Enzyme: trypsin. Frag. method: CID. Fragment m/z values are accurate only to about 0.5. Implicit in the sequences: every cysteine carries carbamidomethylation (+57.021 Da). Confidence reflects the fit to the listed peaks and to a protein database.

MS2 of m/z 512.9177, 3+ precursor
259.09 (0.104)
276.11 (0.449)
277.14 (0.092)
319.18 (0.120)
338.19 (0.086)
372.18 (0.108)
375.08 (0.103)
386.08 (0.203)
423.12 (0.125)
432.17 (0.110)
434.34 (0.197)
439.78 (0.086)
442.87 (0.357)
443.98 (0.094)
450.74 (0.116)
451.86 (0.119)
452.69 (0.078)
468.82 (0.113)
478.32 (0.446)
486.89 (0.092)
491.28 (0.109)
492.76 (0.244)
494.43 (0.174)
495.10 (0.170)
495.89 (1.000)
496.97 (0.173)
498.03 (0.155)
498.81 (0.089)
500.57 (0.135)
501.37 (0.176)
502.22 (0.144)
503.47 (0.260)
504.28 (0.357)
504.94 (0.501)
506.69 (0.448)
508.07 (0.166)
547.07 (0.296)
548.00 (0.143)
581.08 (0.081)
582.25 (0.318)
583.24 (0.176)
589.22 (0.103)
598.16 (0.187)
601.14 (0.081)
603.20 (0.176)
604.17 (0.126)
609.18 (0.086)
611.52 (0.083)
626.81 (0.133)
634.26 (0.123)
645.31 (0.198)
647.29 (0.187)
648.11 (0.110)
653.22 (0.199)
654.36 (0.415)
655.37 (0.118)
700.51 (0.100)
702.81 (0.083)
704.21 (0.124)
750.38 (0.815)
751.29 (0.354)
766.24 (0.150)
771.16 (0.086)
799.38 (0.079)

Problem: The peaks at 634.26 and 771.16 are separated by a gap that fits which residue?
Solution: A gap of 136.90 fits histidine (H), residue mass 137.06.

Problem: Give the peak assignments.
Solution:
338.19: y(2) +YR
582.25: y(4) +PF
653.22: y(5) +A
766.24: y(6) +L
495.89: y(8)++ +SH
626.81: y(10)++ +FD
700.51: y(11)++ +F
432.17: b(3) +HFF
547.07: b(4) +D
634.26: b(5) +S
771.16: b(6) +H
386.08: b(6)++
442.87: b(7)++ +L
478.32: b(8)++ +A
548.00: b(4) iso1

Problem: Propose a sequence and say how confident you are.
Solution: HFFDSHLAPFYR
Assignment confidence: 0.99

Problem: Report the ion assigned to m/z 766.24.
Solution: m/z 766.24 is assigned as y(6), that is, the last 6 residues (LAPFYR), charge 1+.